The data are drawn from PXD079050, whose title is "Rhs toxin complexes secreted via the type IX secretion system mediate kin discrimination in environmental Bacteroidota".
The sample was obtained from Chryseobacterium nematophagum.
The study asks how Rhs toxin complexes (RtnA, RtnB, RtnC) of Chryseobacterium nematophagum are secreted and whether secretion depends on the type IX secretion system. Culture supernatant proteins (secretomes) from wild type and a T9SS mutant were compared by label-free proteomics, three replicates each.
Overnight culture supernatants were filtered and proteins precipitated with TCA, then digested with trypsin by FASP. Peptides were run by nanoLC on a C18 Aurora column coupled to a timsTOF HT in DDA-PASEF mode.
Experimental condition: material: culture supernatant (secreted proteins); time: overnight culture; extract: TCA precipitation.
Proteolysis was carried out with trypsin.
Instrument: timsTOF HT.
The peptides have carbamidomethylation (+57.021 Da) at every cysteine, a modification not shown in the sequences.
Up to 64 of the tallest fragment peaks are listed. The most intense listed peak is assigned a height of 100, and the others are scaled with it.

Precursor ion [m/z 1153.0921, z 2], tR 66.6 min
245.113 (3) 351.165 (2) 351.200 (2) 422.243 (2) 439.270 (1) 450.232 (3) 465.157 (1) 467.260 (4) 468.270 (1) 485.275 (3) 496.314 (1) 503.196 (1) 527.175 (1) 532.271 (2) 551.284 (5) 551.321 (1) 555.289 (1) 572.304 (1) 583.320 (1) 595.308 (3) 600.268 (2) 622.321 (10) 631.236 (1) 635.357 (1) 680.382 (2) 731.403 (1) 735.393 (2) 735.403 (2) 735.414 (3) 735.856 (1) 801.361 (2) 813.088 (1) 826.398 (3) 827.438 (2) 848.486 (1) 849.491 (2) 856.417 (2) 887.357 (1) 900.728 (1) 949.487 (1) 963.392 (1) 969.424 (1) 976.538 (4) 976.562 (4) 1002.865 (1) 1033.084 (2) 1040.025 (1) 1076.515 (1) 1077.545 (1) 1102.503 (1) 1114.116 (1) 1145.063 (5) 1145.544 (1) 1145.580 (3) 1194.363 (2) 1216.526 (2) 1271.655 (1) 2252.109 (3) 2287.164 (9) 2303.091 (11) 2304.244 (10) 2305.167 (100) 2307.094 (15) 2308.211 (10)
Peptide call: QVASVSANNDETIGALIAEAFGK, probability 90%
PTMs: none | Chemical formula: C99H161N27O36 | Monoisotopic mass: 2304.1598 Da | Precursor mass error: +4.3 ppm | Backbone bonds with an ion: 10 of 22 | Source protein: Chaperonin GroEL (groL, A0A3M7TK91) | Residues: 146-168 | Taxon: Chryseobacterium nematophagum
What each peak is:
351.200  y3
422.243  y4
467.260  b5-H2O
485.275  b5
551.284  y5
572.304  b6
622.321  y6
735.403  y7
848.486  y8
969.424  b10-NH3
976.538  y10
1216.526  b12
2305.167  p